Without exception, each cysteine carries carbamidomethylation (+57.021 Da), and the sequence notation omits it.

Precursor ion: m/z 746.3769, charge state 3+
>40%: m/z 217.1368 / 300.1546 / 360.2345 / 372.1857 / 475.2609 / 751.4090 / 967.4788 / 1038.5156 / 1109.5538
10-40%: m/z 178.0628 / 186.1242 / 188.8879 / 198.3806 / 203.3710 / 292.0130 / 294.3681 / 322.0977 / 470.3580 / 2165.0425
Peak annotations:
* 360.2345 = y(3) +KGR
* 475.2609 = y(4) +D
* 751.4090 = y(6) +LY
* 967.4788 = y(8) +SE
* 1038.5156 = y(9) +A
* 1109.5538 = y(10) +A
* 372.1857 = b(4)
* 186.1242 = GK internal
* 300.1546 = DIA internal
ID: AGKDIALALDCAASELYDKGR
Posterior probability: 90%
PTMs: only the fixed ones
Precursor error: -3.1 ppm
Share of listed intensity explained: 63%
Bonds covered: 7 of 20
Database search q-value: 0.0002
Source protein: Enolase (eno, A0A0K2GFS9)
Residues: 233-253
Taxon: Nitrospira moscoviensis
Stretches of unproven order: A1-D4, I5-C11, S14-E15, L16-Y17, K19-R21

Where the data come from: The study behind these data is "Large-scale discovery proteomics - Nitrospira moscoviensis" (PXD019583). Sample: Nitrospira moscoviensis. Sample details: run type: fraction series; strain: M-1; genome: NZ_CP011801.1; material: cells; medium: NOB mineral salts medium with nitrite; setting: membrane bioreactor, steady state; extract: soluble protein fraction, high pH reversed-phase fractionated; fraction: high pH fraction 5. The sample was digested using trypsin. MS/MS acquired on Q Exactive.